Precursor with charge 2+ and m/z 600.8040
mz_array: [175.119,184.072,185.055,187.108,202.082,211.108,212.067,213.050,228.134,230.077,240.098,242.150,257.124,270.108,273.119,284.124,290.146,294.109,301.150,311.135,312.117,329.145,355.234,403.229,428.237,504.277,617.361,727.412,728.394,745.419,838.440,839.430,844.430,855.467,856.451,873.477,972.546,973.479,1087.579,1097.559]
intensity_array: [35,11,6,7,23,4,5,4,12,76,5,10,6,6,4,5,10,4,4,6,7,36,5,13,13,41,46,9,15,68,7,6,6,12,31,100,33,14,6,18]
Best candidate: VQEAQLEMPR
Confidence: 0.90
Molecular formula: C50H85N15O17S; Precursor error: -2.8 ppm; Intensity explained: 10%; Bonds covered: 3 of 9; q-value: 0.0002; Measured neutral mass: 1199.593 Da; Stretches of unproven order: V1-Q2, A4-P9
Marked peaks: 175.12 [y1]; 844.43 [y7]; 973.48 [y8]; 228.13 [b2]; 211.11 [b2-NH3]
Likely interfering peptide: NDVQQLTLDR, charge 2, m/z 601.31; its peaks: 230.08 [b2]; 290.15 [y2]; 329.15 [b3]; 403.23 [y3]; 504.28 [y4]; 617.36 [y5]; 745.42 [y6]; 873.48 [y7]; 972.55 [y8]; 1087.58 [y9]

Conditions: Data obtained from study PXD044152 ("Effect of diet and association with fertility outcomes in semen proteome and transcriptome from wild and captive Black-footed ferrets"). The sample analysed here came from Mustela nigripes. Semen pellets lysed in RIPA buffer with protease/phosphatase inhibitors; S-Trap tryptic digestion; C18 nanoLC (60 min) on Orbitrap Exploris 480, data-dependent top-30 HCD acquisition; label-free quantification with MSFragger/IonQuant. Sample conditions: material: semen (pooled by diet group); method: C18 nanoLC 60 min, Orbitrap Exploris 480, data-dependent acquisition. Enzyme used for proteolysis: trypsin.